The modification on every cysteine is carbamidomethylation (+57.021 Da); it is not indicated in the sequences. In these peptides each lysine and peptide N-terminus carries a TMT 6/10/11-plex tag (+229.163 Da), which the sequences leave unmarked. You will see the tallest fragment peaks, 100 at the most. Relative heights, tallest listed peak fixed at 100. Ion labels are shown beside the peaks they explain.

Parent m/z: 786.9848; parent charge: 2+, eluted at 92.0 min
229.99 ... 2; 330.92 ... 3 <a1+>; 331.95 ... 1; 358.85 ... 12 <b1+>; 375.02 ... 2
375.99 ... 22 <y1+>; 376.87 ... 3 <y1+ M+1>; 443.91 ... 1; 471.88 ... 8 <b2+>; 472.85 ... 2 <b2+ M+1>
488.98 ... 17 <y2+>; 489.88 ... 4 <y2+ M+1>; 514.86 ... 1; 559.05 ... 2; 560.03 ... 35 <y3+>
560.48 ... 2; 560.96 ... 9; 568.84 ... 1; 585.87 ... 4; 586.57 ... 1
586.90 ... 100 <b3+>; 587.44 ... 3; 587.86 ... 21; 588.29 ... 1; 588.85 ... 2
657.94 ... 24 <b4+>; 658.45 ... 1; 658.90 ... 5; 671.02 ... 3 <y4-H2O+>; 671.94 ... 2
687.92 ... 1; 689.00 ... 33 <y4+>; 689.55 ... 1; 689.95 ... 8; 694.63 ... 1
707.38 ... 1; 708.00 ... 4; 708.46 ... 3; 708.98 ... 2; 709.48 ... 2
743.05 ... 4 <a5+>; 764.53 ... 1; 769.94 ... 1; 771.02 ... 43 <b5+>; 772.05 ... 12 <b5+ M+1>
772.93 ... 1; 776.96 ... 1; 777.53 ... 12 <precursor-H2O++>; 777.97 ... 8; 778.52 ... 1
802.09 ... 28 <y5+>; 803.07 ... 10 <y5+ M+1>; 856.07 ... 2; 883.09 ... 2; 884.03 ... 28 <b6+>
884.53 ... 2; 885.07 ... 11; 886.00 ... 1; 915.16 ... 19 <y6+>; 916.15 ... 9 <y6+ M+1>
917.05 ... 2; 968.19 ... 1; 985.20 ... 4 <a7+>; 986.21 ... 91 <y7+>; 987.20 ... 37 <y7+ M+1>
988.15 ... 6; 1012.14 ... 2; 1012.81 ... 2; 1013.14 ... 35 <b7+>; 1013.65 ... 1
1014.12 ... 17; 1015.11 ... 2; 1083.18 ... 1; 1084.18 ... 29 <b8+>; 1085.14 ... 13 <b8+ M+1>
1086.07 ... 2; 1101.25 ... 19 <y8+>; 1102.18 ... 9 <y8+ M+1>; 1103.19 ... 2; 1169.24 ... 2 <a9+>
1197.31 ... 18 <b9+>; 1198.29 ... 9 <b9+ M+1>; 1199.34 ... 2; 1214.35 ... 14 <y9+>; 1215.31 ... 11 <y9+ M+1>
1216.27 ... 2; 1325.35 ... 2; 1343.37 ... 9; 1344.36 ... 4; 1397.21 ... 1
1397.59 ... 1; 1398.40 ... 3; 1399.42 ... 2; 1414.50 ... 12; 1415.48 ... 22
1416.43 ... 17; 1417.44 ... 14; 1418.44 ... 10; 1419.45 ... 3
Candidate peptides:
1) Q[Deamidated]LDALLEALK: 99%
Modified residues: deamidation on Q1
Calculated mass: 1571.9540 Da
Error: +0.7 ppm
Matched intensity: 74%
From protein: Laminin subunit beta-2 (LAMB2, P55268)
Protein positions: 1662-1671
Protein's organism: Homo sapiens
Neutral mass: 1571.955 Da
Order not shown by the fragments: none

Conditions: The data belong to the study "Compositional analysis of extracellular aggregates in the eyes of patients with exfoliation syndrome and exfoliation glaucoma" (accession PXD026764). Organism: Homo sapiens. Experimental condition: material: lens capsule; fraction: 29% acetonitrile elution step. The protein sample was treated with trypsin for digestion. The mass spectrometer used was Orbitrap Fusion, with CID as the fragmentation method. Fragment m/z values are accurate only to about 0.5.